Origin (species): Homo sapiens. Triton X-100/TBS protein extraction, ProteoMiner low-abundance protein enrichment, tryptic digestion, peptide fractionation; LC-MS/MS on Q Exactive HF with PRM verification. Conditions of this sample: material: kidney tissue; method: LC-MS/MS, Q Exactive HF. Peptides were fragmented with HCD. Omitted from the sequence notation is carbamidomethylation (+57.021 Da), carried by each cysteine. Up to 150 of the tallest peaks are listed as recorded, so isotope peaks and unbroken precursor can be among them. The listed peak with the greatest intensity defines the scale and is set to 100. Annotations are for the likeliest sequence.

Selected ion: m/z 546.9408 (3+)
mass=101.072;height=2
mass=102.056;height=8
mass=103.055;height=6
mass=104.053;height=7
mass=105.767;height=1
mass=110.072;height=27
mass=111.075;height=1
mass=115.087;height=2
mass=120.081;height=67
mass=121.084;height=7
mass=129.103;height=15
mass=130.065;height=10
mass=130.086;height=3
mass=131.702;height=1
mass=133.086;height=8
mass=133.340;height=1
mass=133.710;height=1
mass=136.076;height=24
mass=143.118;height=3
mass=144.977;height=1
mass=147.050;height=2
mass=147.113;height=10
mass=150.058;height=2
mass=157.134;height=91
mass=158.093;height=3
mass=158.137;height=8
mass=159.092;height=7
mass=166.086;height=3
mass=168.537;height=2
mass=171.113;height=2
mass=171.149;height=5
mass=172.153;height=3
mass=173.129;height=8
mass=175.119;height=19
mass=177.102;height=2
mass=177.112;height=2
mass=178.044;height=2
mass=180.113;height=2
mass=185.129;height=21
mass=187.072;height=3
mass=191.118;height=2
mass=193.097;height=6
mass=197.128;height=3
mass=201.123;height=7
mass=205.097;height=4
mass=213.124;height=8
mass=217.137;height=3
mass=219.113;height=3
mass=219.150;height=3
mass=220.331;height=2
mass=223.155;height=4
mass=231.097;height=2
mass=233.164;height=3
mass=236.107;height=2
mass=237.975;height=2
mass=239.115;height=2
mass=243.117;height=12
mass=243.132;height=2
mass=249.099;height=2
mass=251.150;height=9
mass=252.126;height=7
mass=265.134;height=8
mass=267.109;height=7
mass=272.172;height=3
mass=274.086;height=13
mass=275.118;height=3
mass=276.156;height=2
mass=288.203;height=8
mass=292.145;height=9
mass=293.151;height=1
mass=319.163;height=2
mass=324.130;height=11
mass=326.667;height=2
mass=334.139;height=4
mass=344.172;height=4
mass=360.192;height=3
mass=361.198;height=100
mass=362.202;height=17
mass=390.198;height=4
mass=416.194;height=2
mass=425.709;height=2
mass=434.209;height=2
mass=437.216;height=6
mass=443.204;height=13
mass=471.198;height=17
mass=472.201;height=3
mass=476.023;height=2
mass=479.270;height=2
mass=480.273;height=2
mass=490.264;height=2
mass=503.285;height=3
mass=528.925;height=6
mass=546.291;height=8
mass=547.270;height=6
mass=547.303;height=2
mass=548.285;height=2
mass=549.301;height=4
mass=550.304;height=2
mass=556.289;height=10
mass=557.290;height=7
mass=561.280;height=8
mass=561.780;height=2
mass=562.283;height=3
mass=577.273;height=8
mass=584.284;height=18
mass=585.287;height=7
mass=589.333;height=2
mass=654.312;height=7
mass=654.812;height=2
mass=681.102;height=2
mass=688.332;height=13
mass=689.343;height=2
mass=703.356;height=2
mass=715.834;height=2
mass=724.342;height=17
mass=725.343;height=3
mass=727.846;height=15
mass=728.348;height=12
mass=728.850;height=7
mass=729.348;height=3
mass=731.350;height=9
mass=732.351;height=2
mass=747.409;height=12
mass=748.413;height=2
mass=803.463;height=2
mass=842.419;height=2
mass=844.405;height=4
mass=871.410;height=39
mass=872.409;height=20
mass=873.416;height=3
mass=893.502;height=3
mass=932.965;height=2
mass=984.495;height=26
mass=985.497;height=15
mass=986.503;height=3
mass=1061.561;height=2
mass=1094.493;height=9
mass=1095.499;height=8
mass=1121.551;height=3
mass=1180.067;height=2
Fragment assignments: 175.119 -> y1 +R, 361.198 -> y2 +W, 577.273 -> y4 +TD, 724.342 -> y5 +F, 871.410 -> y6 +F, 984.495 -> y7 +L, 1121.551 -> y8 +H, 561.280 -> y8^2+, 654.312 -> y10^2+ +GE, 727.846 -> y11^2+ +F, 185.129 -> b2 +AI, 158.093 -> y1-17, 344.172 -> y2-17, 157.134 -> a2, 177.102 -> int FG-28, 187.072 -> int GE, 205.097 -> int FG, 223.155 -> int HL-28, 239.115 -> int EH-28, 249.099 -> int EH-18, 251.150 -> int HL, 267.109 -> int EH, 324.130 -> int GEH, 334.139 -> int FGE, 437.216 -> int GEHL, 471.198 -> int FGEH, 102.056 -> imm(E), 110.072 -> imm(H), 120.081 -> imm(F), 159.092 -> imm(W), 111.075 -> imm(H) isotope, 121.084 -> imm(F) isotope, 158.137 -> a2 isotope, 362.202 -> y2 isotope, 472.201 -> int FGEH isotope, 561.780 -> y8^2+ isotope, 562.283 -> y8^2+ 2nd isotope, 654.812 -> y10^2+ isotope, 725.343 -> y5 isotope, 728.348 -> y11^2+ isotope, 728.850 -> y11^2+ 2nd isotope, 729.348 -> y11^2+ 3rd isotope, 872.409 -> y6 isotope, 873.416 -> y6 2nd isotope, 985.497 -> y7 isotope, 986.503 -> y7 2nd isotope
Rank 1: AIFGEHLFFTDWR, probability 99%
PTMs: none
Mass error: +0.9 ppm
Protein match: Low-density lipoprotein receptor-related protein 2 (LRP2, P98164)
Residues: 920-932
Species: Homo sapiens
Measured neutral mass: 1637.801 Da